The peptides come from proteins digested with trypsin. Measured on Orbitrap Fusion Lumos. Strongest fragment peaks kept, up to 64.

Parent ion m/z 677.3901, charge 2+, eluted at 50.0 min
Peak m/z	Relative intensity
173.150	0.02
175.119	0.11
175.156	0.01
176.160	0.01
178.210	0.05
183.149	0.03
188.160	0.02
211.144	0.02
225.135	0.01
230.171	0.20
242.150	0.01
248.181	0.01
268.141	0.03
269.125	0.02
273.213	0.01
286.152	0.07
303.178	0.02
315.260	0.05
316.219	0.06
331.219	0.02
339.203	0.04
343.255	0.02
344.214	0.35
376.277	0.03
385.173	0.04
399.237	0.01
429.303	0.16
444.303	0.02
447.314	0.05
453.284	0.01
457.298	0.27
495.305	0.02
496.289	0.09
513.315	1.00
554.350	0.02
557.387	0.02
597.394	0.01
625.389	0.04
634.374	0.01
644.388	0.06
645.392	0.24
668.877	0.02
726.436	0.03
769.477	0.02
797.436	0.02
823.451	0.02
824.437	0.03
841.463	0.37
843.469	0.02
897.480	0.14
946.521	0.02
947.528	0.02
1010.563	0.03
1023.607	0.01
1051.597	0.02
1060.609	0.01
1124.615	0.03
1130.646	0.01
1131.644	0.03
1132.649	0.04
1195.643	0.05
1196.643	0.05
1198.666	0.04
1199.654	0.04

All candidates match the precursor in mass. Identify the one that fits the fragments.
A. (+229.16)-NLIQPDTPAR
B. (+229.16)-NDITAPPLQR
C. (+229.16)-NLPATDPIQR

C
b and y ions matched in the spectrum: 5 for A, 7 for B and 12 for C.

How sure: almost certain
Assigned peaks: 175.119 = y1, 183.149 = int(LP-CO), 211.144 = int(LP), 230.171 = tag ion, 242.150 = int(IQ), 286.152 = y2-NH3, 303.178 = y2, 316.219 = a1, 339.203 = int(PIQ), 344.214 = b1, 385.173 = int(PATD), 399.237 = y3-NH3, 429.303 = a2, 457.298 = b2, 495.305 = y4-H2O, 496.289 = y4-NH3, 513.315 = y4, 554.350 = b3, 597.394 = a4, 625.389 = b4, 668.877 = precursor-NH3(2+), 726.436 = b5, 823.451 = b6-H2O, 824.437 = b6-NH3, 841.463 = b6, 897.480 = y8, 1010.563 = y9, 1023.607 = a8, 1051.597 = b8